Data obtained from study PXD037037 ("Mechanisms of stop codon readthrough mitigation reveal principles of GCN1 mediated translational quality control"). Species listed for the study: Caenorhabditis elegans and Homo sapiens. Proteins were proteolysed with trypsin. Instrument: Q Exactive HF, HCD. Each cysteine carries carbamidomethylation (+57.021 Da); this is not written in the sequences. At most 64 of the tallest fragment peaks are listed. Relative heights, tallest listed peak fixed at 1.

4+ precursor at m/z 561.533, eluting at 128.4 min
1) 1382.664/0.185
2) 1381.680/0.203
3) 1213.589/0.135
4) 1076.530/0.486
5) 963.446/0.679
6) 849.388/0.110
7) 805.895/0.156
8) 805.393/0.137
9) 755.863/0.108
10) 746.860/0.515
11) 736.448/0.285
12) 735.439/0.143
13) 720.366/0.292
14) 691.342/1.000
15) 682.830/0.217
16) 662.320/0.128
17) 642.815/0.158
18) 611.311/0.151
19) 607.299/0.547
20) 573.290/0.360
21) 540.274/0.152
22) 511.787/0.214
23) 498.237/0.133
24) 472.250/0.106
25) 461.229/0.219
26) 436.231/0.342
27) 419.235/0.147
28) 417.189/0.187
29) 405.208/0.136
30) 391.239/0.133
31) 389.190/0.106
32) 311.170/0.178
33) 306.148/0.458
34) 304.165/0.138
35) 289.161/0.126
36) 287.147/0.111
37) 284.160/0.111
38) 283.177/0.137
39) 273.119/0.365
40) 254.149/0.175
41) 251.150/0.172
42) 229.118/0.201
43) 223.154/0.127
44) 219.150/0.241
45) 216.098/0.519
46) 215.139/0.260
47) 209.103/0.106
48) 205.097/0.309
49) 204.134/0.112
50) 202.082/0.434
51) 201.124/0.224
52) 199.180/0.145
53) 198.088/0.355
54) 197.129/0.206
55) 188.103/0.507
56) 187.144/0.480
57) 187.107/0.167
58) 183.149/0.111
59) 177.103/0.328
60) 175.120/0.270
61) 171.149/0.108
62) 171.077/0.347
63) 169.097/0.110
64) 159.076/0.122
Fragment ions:
159.076,internal-TG
169.097,internal-PA
175.120,y1
177.103,internal-GF-CO
187.144,internal-TL-CO
188.103,a2
197.129,internal-TL-H2O
198.088,b2-H2O
201.124,internal-VE-CO
205.097,internal-GF
209.103,internal-AH
215.139,internal-TL
216.098,b2
223.154,internal-HL-CO
229.118,internal-VE
251.150,internal-HL
287.147,y4^2+
289.161,y2
304.165,internal-GFV
306.148,internal-TGF
311.170,b3-H2O
436.231,y3
461.229,y11^3+
573.290,y4
607.299,y9^2+
642.815,y10^2+
682.830,y11-NH3^2+
691.342,y11^2+
720.366,y5
746.860,y12-H2O^2+
755.863,y12^2+
805.393,y13^2+
805.895,y13^2+ M+1
963.446,y7
1076.530,y8
1213.589,y9
1381.680,y11
Ranking:
1. NTLTGFVEPAHLNEFHFNR: 99%
Modified residues: none
Formula: C102H147N29O29
Calculated monoisotopic mass: 2242.0919 Da
Explained intensity: 69%
Backbone bonds with an ion: 13 of 18
From protein: Pre-mRNA-processing factor 17 (prp-17, O44729)
Taxon: Caenorhabditis elegans
Measured neutral mass: 2242.103 Da
Order not fixed by the main ion series: N1-T2, L3-F6, N13-E14